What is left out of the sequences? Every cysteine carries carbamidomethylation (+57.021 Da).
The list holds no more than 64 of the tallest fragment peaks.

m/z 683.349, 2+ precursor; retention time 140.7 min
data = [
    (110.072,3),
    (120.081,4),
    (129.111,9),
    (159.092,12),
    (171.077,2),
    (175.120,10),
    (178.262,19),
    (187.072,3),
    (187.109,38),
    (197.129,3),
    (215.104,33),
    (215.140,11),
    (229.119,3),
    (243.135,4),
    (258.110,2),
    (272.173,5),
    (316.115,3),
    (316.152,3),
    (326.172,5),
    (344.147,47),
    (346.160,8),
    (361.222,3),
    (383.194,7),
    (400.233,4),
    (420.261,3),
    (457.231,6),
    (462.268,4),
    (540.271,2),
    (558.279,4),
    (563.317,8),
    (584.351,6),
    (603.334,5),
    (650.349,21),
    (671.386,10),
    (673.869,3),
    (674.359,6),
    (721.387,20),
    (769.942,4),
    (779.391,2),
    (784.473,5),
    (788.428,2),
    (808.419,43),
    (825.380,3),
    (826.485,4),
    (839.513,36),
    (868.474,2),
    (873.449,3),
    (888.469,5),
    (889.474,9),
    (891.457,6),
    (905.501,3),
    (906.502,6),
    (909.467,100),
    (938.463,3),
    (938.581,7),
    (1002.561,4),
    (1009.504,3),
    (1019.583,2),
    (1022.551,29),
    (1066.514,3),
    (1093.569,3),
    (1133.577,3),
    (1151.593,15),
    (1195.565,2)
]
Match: DVEITSASTTSVR - 99%
Modified residues: none | Matched intensity: 64% | Bonds covered: 10 of 12 | Protein match: Monophenol monooxygenase protein (RHE_PD00076, Q8KIL0) | Measured neutral mass: 1364.683 Da
Matched peaks: y1 = 175.120, a2 = 187.109, int IT-H2O = 197.129, b2 = 215.104, int IT = 215.140, int EI = 243.135, a3 = 316.152, b3 = 344.147, y3 = 361.222, b4 = 457.231, y4 = 462.268, b5-H2O = 540.271, b5 = 558.279, y5 = 563.317, y6 = 650.349, y7 = 721.387, y8 = 808.419, y9-H2O = 891.457, y9 = 909.467, y10 = 1022.551, y11-H2O = 1133.577, y11 = 1151.593
Another precursor seems to contribute: DLSAHVSDIAGEAISPAGLAR, 3+, precursor 684.03. Ions: b2 = 229.119, y6 = 584.351, y7 = 671.386, y8 = 784.473, b8 = 825.380, b9 = 938.463, b10 = 1009.504, b11 = 1066.514, b12 = 1195.565

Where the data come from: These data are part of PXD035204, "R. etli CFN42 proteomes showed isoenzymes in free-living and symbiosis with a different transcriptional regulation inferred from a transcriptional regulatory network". Source organism: Rhizobium etli CFN 42. Sample conditions: strain: CFN42; material: bacteroids from root nodules; setting: symbiosis with Phaseolus vulgaris; time: 18 days post-inoculation. The proteins were cleaved with trypsin. The measurements used LTQ as the mass spectrometer and HCD for fragmentation.